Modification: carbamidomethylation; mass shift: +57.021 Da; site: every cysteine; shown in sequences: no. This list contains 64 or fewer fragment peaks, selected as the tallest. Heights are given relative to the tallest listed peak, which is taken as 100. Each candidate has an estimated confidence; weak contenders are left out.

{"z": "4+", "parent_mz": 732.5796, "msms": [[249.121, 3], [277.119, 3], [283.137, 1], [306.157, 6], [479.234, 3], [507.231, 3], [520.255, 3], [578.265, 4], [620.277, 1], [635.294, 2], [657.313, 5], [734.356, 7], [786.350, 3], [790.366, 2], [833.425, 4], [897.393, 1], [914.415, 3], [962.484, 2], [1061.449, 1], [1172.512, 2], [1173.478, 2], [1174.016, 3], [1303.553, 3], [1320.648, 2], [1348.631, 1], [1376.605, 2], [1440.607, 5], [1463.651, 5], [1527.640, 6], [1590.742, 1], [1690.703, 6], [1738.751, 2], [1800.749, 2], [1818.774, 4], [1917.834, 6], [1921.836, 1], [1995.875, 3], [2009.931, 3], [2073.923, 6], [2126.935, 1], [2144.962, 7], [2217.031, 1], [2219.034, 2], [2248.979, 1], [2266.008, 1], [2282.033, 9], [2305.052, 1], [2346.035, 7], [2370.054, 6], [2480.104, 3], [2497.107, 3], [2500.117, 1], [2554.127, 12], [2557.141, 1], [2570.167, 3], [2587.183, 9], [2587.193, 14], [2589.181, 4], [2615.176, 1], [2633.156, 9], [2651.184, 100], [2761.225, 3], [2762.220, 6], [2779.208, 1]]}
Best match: FEPGQSHAGVVQYSHNQM(+15.99)QEHVDMR
ID confidence: confident
Next best: none close
Mods: oxidation on M18 | Chemical formula: C123H183N39O41S2 | Share of listed intensity explained: 74% | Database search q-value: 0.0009 | Organism: Mus musculus | Residues whose order the peaks leave open: F1-E2, Q5-S6, G9-V10, N16-Q17, V22-D23, M24-R25
What each peak is: 249.121 = a2 | 277.119 = b2 | 306.157 = y2 | 507.231 = internal PGQSH | 520.255 = y4 | 578.265 = internal PGQSHA | 657.313 = y5 | 786.350 = y6 | 897.393 = y7-NH3 | 914.415 = y7 | 1061.449 = y8 | 1303.553 = y10 | 1376.605 = y11-CH4SO | 1440.607 = y11 | 1463.651 = y12-CH4SO | 1527.640 = y12 | 1690.703 = y13 | 1800.749 = y14-H2O | 1818.774 = y14 | 1917.834 = y15 | 1995.875 = b18-H2O | 2009.931 = y17-CH4SO | 2073.923 = y17 | 2126.935 = y18-H2O | 2144.962 = y18 | 2282.033 = y19 | 2305.052 = y20-CH4SO | 2480.104 = y21-NH3 | 2497.107 = y21 | 2554.127 = y22 | 2587.183 = y23-CH4SO | 2633.156 = y23-H2O | 2651.184 = y23 | 2762.220 = y24-H2O

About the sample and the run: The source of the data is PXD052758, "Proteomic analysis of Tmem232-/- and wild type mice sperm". The sample comes from Mus musculus. The study asks how loss of the transmembrane protein TMEM232 causes immotile, malformed sperm and male infertility in mice. Sperm from caudal epididymides of three Tmem232 knockout and three wild-type adult mice were compared by TMT-labelled quantitative proteomics. The peptides result from digestion with trypsin. Acquisition was done on timsTOF Pro. Fragment m/z values are singly charged equivalents where a charge could be assigned, and as recorded otherwise.